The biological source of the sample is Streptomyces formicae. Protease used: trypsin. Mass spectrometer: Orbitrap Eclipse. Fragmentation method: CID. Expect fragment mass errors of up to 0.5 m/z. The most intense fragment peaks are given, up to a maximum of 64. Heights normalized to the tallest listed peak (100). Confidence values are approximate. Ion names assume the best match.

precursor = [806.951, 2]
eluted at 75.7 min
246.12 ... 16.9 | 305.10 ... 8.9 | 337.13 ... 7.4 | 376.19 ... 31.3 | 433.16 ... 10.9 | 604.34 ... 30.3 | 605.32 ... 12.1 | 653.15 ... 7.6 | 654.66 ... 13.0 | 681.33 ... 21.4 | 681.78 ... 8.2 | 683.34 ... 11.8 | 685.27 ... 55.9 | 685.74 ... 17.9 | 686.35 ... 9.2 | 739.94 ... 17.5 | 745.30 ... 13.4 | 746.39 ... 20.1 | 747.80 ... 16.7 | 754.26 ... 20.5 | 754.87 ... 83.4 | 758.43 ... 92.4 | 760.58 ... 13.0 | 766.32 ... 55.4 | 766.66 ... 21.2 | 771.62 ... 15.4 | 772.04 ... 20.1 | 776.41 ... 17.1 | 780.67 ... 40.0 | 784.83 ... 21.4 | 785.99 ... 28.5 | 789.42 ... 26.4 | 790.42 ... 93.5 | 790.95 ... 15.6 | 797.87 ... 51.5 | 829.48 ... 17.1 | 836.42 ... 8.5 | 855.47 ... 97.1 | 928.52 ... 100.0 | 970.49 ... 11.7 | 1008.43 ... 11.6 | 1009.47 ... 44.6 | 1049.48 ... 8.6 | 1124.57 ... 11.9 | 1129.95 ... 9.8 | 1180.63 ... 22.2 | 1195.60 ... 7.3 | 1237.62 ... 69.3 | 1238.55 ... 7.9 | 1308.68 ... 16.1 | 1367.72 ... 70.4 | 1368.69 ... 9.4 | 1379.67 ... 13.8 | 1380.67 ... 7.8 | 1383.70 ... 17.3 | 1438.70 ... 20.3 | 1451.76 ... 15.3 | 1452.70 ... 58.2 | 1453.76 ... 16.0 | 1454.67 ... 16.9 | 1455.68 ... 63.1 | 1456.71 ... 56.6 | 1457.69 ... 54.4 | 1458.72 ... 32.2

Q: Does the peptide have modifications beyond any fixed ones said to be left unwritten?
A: Yes. The peptide carries the following: a TMTpro tag on the N-terminus.

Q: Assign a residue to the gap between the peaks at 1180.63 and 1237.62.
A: The residue matching the gap of 56.99 is glycine (G), residue mass 57.02.

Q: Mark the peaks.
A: y2 = 246.12, y7 = 685.27, y9 = 855.47, y10 = 970.49, y12 = 1180.63, y13 = 1237.62, b1 = 376.19, b2 = 433.16, b5 = 758.43, b6 = 829.48, b7 = 928.52, b10 = 1195.60, b12 = 1367.72, b13 = 1438.70, prec-H2O++ = 797.87, y13 13C = 1238.55, b12 13C = 1368.69

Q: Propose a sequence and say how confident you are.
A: [TMTpro]-AGPLDAVPGLGDAR, probability 0.99

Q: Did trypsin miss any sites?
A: No, none.

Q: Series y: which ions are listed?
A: y2, y7, y9, y10, y12 and y13.

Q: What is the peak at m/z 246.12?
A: What appears at m/z 246.12 is y2, namely the last 2 residues (AR), charge 1+.

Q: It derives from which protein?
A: UvrABC system protein C (uvrC, A0A291Q632), residues 588 to 601.